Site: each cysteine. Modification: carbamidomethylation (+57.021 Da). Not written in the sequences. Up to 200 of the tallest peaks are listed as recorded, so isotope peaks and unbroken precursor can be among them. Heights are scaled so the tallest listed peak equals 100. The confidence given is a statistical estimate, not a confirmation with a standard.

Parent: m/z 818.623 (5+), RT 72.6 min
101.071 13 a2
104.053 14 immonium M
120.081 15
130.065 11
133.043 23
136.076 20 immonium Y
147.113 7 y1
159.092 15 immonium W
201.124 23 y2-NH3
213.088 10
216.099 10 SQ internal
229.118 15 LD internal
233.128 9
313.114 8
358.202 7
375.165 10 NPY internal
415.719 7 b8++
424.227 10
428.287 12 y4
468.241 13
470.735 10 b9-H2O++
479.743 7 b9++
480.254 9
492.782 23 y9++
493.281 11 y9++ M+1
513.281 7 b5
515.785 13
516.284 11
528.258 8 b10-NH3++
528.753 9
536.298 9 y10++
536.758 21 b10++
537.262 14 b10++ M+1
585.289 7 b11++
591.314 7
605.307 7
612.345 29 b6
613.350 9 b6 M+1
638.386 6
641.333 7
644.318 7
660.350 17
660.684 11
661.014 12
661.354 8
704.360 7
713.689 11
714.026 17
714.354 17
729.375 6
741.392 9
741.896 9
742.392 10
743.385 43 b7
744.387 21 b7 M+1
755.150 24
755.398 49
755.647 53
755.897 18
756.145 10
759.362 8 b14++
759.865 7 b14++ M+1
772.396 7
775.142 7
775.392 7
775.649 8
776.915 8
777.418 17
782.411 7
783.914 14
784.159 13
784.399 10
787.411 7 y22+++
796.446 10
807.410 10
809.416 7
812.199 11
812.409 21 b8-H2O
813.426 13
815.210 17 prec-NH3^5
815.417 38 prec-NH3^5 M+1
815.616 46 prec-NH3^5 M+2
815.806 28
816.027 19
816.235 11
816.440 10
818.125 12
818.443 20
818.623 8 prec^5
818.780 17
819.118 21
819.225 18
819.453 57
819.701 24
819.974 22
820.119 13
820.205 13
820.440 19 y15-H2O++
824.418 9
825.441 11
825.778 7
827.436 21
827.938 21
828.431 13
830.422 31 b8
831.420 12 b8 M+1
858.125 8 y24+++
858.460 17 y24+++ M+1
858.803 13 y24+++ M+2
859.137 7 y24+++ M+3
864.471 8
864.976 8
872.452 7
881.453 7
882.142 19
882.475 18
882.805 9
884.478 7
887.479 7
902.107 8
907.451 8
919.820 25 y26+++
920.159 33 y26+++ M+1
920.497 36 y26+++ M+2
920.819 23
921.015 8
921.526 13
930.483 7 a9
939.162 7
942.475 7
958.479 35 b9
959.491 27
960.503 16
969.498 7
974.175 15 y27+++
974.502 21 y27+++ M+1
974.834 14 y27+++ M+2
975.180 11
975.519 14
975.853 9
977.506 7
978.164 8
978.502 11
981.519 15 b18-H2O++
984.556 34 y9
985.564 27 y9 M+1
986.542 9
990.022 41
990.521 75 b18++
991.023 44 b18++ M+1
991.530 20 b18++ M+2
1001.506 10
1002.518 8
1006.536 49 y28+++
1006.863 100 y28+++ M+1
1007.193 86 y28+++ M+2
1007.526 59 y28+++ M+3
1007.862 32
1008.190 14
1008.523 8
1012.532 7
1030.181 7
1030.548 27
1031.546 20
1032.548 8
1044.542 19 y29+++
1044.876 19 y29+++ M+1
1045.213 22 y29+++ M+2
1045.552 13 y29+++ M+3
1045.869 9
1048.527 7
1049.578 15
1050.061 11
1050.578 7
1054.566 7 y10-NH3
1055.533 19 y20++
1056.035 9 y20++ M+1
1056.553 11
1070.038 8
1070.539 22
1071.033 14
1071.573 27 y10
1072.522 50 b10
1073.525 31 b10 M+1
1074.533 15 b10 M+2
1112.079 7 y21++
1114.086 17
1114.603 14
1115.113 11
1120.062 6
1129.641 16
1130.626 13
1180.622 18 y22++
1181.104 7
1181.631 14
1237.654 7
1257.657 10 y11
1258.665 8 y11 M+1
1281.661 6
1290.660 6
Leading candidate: AGRLDVMSQNPYNAVIHLGHSNGTVSLWSPAMKEPLAK
Estimated confidence: 0.90
Modified residues: none
Calculated monoisotopic mass: 4088.0724 Da
Share of listed intensity explained: 49%
Protein match: WD repeat-containing protein 46 (WDR46, O15213)
Protein positions: 317-354
Organism: Homo sapiens
Precursor neutral mass: 4088.079 Da
Order not shown by the fragments: A1-D5, N13-A14, V15-I16, G19-L27, P30-E34, P35-A37

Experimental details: Source species: Homo sapiens. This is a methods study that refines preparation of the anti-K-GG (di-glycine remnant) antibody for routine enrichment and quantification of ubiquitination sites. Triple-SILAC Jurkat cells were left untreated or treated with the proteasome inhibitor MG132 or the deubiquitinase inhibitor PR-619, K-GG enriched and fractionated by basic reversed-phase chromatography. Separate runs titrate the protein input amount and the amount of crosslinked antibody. Sample details: strain: Jurkat; extract: K-GG peptide immunoprecipitation; method: SILAC triple labelling (light/medium/heavy), basic reversed-phase fractionation; fraction: basic reversed-phase fraction 1. Proteins were cut into peptides with trypsin. Fragmentation: HCD.